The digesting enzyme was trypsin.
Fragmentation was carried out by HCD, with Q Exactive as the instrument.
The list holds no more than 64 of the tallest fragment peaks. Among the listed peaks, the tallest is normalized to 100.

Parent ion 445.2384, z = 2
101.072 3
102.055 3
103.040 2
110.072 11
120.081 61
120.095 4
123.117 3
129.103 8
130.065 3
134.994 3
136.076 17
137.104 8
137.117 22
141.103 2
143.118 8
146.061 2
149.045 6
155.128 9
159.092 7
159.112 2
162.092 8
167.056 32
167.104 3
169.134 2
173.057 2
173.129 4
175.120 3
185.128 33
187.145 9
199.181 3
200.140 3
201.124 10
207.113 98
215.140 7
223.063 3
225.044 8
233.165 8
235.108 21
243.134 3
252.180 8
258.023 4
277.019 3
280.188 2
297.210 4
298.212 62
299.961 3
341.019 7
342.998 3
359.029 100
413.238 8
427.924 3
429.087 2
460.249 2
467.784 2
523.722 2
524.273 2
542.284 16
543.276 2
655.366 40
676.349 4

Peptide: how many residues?
7 residues in total.

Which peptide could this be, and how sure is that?
SFLEDIR(+10)
Estimated probability: 0.99

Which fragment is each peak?
| m/z | ion |
|---|---|
| 102.06 | imm(E) |
| 120.08 | imm(F) |
| 185.13 | y1 |
| 207.11 | a2 |
| 215.14 | internal-LE-CO |
| 235.11 | b2 |
| 243.13 | internal-LE |
| 298.21 | y2 |
| 413.24 | y3 |
| 524.27 | y4-H2O |
| 542.28 | y4 |
| 655.37 | y5 |

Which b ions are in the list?
b2.

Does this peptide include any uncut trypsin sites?
No missed sites.

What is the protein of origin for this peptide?
6-phosphogluconate dehydrogenase, decarboxylating (PGD, P52209, Homo sapiens), residues 318 to 324.

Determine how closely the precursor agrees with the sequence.
Since the calculated m/z is 445.2363, the error works out to +4.7 ppm.